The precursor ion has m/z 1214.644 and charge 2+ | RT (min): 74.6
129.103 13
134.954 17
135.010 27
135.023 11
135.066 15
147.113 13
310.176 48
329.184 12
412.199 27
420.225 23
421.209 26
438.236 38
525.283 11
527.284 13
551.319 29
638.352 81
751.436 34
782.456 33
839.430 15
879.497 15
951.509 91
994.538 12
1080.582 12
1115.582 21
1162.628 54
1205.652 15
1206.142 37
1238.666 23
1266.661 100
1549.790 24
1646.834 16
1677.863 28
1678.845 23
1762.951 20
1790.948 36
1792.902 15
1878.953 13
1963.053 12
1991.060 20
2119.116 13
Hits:
1. VVGGVDVRPNSWPWQISLQYK - 99%
Modified residues: none | Theoretical neutral mass: 2427.2699 Da | Bond coverage: 12 of 20 | Protein: pancreatic elastase II (ela2l, Q7SZ51) | Location: 29-49 | Precursor neutral mass: 2427.273 Da | Residues the ladder does not order: G3-D6, V7-R8, P9-S11, P13-W14
Marked peaks: b12 at 1266.661, y15 2+ at 951.509, y5 at 638.352, y9 at 1162.628, y2 at 310.176, y3 at 438.236, p-NH3 2+ at 1206.142, b16 at 1790.948, y6 at 751.436, b8 at 782.456, y4 at 551.319, b15 at 1677.863, internal-PWQ at 412.199, y3-NH3 at 421.209, b14 at 1549.790, y3-H2O at 420.225, a12 at 1238.666, y19 2+ at 1115.582, a16 at 1762.951, b18 at 1991.060, y13 at 1646.834, b15 2+ at 839.430, y1 at 147.113, y1-H2O at 129.103, b19 at 2119.116, b6 at 527.284, b11 at 1080.582, a18 at 1963.053, internal-QIS at 329.184, internal-PWQI at 525.283

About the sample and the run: Taxonomy: Danio rerio. Protein digestion was performed with trypsin. Setup: Q Exactive HF, HCD.